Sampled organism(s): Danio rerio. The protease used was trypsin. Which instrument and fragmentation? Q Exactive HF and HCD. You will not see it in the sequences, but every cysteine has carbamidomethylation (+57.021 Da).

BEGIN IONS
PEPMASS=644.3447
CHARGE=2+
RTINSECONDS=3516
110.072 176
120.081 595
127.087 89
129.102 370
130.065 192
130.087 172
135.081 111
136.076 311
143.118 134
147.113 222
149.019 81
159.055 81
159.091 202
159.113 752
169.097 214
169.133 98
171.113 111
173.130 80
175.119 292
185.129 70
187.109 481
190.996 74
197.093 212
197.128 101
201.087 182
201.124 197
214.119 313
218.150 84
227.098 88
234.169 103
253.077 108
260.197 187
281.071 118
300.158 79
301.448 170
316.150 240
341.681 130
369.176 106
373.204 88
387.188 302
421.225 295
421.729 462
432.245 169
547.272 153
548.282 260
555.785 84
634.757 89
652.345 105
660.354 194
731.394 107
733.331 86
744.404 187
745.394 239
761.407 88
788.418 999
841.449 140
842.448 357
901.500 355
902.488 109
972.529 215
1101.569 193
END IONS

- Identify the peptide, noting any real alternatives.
  SVEALGALDGDLK
Match probability: 99%

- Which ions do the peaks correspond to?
  147.113,y1
260.197,y2
432.245,y4
547.272,y5
660.354,y6
731.394,y7
788.418,y8
901.500,y9
972.529,y10
1101.569,y11
187.109,b2
316.150,b3
387.188,b4
129.102,y1-H2O
130.087,y1-NH3
169.097,b2-H2O
369.176,b4-H2O
159.113,a2
143.118,int(LG-CO)
171.113,int(LG)
185.129,int(AL)
201.087,int(EA)
300.158,int(VEA)

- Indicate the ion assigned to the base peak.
  m/z: 788.418 | Ion: y8 | Description: the last 8 residues (GALDGDLK), charge 1+

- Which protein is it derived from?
  creatine kinase (ckbb, Q8AY63), residues 158 to 170.